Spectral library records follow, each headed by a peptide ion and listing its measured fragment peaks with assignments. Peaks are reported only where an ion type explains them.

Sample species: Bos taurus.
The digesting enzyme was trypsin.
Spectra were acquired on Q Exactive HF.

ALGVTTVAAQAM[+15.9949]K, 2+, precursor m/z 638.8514
pk 101.0711 1517 = Q immonium
pk 129.1021 10000 = y1-H2O
pk 147.1125 4656 = y1
pk 157.1333 4307 = a2
pk 185.1281 3142 = b2
pk 242.1493 4192 = b3
pk 258.1443 1087 = internal GVT
pk 271.1391 605 = internal AAQ
pk 313.2227 1661 = a4
pk 341.2174 535 = b4
pk 365.1842 851 = y3
pk 429.2447 348 = y4-CH4SO
pk 493.2422 445 = y4
pk 500.2812 414 = y5-CH4SO
pk 564.2778 717 = y5
pk 571.3190 826 = y6-CH4SO
pk 630.3301 202 = p-NH3++
pk 635.3176 1250 = y6
pk 670.3861 481 = y7-CH4SO
pk 734.3851 815 = y7
pk 771.4324 521 = y8-CH4SO
pk 835.4354 827 = y8
pk 872.4816 1422 = y9-CH4SO
pk 936.4799 1398 = y9
pk 1018.5214 402 = y10-NH3
pk 1028.5670 540 = y11-CH4SO
Estimated confidence: 99%

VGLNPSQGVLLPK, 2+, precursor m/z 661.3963
pk 129.1022 9540 = a2
pk 143.1178 2876 = internal GL-CO
pk 147.1126 6053 = y1
pk 157.0970 2404 = b2
pk 171.1124 2396 = internal GL
pk 228.1341 3305 = internal LN
pk 244.1652 10000 = y2
pk 270.1807 2715 = b3
pk 285.1553 2843 = internal GLN
pk 313.1500 1199 = internal PSQ
pk 356.2286 650 = a4
pk 357.2493 1557 = y3
pk 367.1965 501 = b4-NH3
pk 370.1713 451 = internal PSQG
pk 384.2237 1954 = b4
pk 464.2493 404 = b5-NH3
pk 469.2396 1141 = internal PSQGV
pk 469.7860 2883 = y9++
pk 526.8091 975 = y10++
pk 582.3244 1667 = internal PSQGVL
pk 626.4259 1258 = y6
pk 737.4523 452 = y7-NH3
pk 754.4795 606 = y7
pk 841.5122 1400 = y8
pk 938.5651 6493 = y9
pk 1052.6099 1253 = y10
Estimated confidence: 99%

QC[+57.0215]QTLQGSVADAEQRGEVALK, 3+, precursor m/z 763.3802
pk 185.1282 1383 = internal AL
pk 187.1440 1874 = internal TL-CO
pk 212.1027 1781 = internal QT-H2O
pk 215.1386 1656 = internal TL
pk 229.1180 1322 = internal EV
pk 230.1131 1417 = internal QT
pk 242.1493 1501 = internal LQ
pk 260.1964 4041 = y2
pk 271.0854 1471 = b2-H2O
pk 272.0692 2944 = b2-NH3
pk 289.0960 5298 = b2
pk 299.1709 533 = internal LQG
pk 331.2330 2295 = y3
pk 399.1450 404 = b3-H2O
pk 400.1278 3000 = b3-NH3
pk 417.1539 1030 = b3
pk 430.3019 1425 = y4
pk 500.1910 806 = b4-H2O
pk 501.1754 3835 = b4-NH3
pk 550.8050 2559 = y10++
pk 608.3206 945 = y11++
pk 613.2746 560 = b5-H2O
pk 616.3646 490 = y6
pk 643.8385 2140 = y12++
pk 693.3739 1332 = y13++
pk 757.7106 10000 = p-NH3+++
pk 765.3984 7803 = y15++
pk 820.9156 5444 = y16-NH3++
pk 829.4261 6069 = y16++
pk 885.9686 4688 = y17++
pk 920.9144 1677 = b17-H2O++
pk 936.4930 3936 = y18++
pk 992.0169 2460 = y19-NH3++
pk 1005.9674 2089 = b19-H2O++
pk 1063.0083 1250 = b20-NH3++
pk 1100.6046 1818 = y10
pk 1215.6299 1897 = y11
pk 1286.6729 2131 = y12
pk 1529.7821 1608 = y15
Estimated confidence: 99%

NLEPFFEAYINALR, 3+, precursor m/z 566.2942
pk 120.0807 10000 = F immonium
pk 136.0754 9121 = Y immonium
pk 158.0923 661 = y1-NH3
pk 175.1184 4080 = y1
pk 200.1389 4685 = a2
pk 211.1072 1355 = b2-NH3
pk 217.1329 2896 = internal PF-CO
pk 228.1337 3943 = b2
pk 245.1279 3359 = internal PF
pk 271.1755 517 = y2-NH3
pk 277.1179 1460 = internal FE
pk 288.2023 783 = y2
pk 299.1711 1409 = internal INA
pk 348.1549 438 = internal FEA
pk 357.1765 2605 = b3
pk 392.1958 1409 = internal PFF
pk 456.2561 1304 = y4-NH3
pk 473.2822 9688 = y4
pk 521.2393 1542 = internal EPFF
pk 569.3400 467 = y5-NH3
pk 586.3663 8472 = y5
pk 592.2761 720 = internal PFFEA
pk 601.2955 1254 = b5
pk 748.3656 586 = b6
pk 749.4274 6147 = y6
pk 820.4662 4561 = y7
pk 877.4075 422 = b7
pk 949.5107 1580 = y8
pk 950.5104 1628 = y8 isotope
pk 1096.5808 1394 = y9
Estimated confidence: 99%

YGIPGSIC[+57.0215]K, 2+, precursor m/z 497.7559
pk 70.0657 1666 = P immonium
pk 84.0812 1366 = K-NH3 immonium
pk 86.0968 10000 = L/I immonium
pk 129.1021 1824 = y1-H2O
pk 136.0755 2844 = Y immonium
pk 147.1125 901 = y1
pk 173.1282 546 = internal SI-CO
pk 201.1230 486 = internal SI
pk 221.0917 988 = b2
pk 242.1127 276 = internal PGS
pk 307.1427 608 = y2
pk 331.1697 1083 = y6++
pk 355.1971 147 = internal IPGS
pk 564.2814 305 = y5
pk 661.3324 1558 = y6
Estimated confidence: 99%

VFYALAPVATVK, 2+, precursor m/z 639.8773
pk 120.0808 10000 = F immonium
pk 129.1022 3127 = y1-H2O
pk 136.0755 8711 = Y immonium
pk 147.1125 2032 = y1
pk 173.1282 1309 = internal TV-CO
pk 185.1282 997 = internal AL
pk 197.1282 1179 = internal PV
pk 201.1230 1500 = internal TV
pk 207.1126 1257 = internal YA-CO
pk 219.1488 7207 = a2
pk 235.1073 1786 = internal YA
pk 247.1436 4487 = b2
pk 268.1650 971 = internal APV
pk 283.1430 1074 = internal FY-CO
pk 311.1383 656 = internal FY
pk 339.2017 327 = internal APVA
pk 347.2279 805 = y3
pk 348.1910 880 = internal YAL
pk 369.2123 508 = internal PVAT
pk 382.1751 954 = internal FYA
pk 410.2068 1278 = b3
pk 418.2651 775 = y4
pk 468.2812 179 = internal PVATV
pk 481.2437 486 = b4
pk 495.2578 186 = internal FYAL
pk 614.3862 3374 = y6
pk 667.4109 167 = y7-H2O
pk 685.4229 2854 = y7
pk 798.5070 1919 = y8
pk 869.5443 2031 = y9
pk 1032.6075 1682 = y10
pk 1179.6704 154 = y11
Estimated confidence: 99%